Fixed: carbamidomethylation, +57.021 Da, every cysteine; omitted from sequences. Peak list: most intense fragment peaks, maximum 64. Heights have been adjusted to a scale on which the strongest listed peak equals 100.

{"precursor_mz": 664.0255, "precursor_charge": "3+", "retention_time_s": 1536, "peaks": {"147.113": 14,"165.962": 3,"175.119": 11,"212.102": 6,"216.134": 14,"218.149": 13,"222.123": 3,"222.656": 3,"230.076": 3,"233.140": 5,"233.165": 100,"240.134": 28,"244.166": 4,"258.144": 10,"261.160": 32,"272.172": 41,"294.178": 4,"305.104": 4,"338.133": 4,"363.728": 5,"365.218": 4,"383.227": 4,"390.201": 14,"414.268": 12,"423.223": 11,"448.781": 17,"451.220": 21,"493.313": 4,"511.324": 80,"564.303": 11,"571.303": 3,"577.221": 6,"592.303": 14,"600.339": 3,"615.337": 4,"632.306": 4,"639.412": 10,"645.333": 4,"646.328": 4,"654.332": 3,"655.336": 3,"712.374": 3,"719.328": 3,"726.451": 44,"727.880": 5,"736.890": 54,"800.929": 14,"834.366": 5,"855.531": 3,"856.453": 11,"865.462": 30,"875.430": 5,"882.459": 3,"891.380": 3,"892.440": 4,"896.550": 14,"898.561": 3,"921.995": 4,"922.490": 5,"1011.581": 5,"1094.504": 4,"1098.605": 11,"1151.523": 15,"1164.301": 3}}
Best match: FIEKPNYSDGISKPPVAK
Conf.: firm
Alternatives: none
Molecular formula: C92H144N22O27
Calculated mass: 1989.0571 Da
Matched intensity: 75%
From protein: Peroxidase (PSYICH_LOCUS11006, A0A9P0GCZ4)
Position in protein: 65-82
Organism: Psylliodes chrysocephalus
Measured neutral mass: 1989.055 Da
Residues whose order the peaks leave open: P5-Y7, P15-V16
Peak labels:
147.113 y1
218.149 y2
414.268 y4
511.324 y5
639.412 y6
726.451 y7
363.728 y7++
896.550 y9
448.781 y9++
1011.581 y10
1098.605 y11
736.890 y14++
800.929 y15++
865.462 y16++
921.995 y17++
261.160 b2
390.201 b3
892.440 b7
1094.504 b9
1151.523 b10
922.490 b17++
727.880 y14-H2O++
856.453 y16-H2O++
712.374 b6-NH3
875.430 b7-NH3
233.165 a2
212.102 int(PN)
216.134 int(SK)
240.134 int(EK-H2O)
258.144 int(EK)
294.178 int(PPV)
365.218 int(PPVA)
577.221 int(PNYSD)

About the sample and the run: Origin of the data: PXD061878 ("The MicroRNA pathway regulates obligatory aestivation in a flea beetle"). Sampled organism(s): Psylliodes chrysocephalus. Sample details: material: whole body, adult females (pool of 4). Proteolysis: trypsin. Instrument = Q Exactive; fragmentation = HCD.